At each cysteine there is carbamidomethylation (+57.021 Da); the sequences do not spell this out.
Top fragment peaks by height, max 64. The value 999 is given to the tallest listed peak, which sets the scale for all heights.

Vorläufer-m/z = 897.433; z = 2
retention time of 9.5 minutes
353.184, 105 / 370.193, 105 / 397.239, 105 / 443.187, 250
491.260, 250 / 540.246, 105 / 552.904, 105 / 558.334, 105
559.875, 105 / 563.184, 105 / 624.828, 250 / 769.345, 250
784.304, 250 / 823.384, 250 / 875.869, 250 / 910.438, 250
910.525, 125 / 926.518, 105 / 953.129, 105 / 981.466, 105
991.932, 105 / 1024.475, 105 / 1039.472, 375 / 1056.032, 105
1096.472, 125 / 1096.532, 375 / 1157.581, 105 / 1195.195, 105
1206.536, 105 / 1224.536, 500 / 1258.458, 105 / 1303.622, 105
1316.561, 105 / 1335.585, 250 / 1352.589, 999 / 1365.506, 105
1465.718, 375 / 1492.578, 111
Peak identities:
491.260: y4
823.384: y8
910.438: y9 +S
1039.472: y10 +E
1096.472: y11 +G
1224.536: y12 +Q
1352.589: y13 +Q
1303.622: b13
1206.536: y12-H2O
1335.585: y13-NH3
443.187: int QQGE
Proposed peptide: SLQLQQGESSSSAQTSR (very likely, 90%)
Mods: none
Theoretical neutral mass: 1792.8551 Da
Matched intensity: 47%
Bond coverage: 7 of 16
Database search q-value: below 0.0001
Precursor neutral mass: 1792.851 Da
Stretches of unproven order: S1-L4, S10-A13, Q14-R17

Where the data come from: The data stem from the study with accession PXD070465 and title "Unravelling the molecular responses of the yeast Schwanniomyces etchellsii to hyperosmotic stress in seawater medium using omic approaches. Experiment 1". Recorded for this sample: organism: Schwanniomyces etchellsii; strain: CECT 11406; material: yeast cells. Digestion of the proteins employed trypsin. Spectra were acquired on TripleTOF 6600+.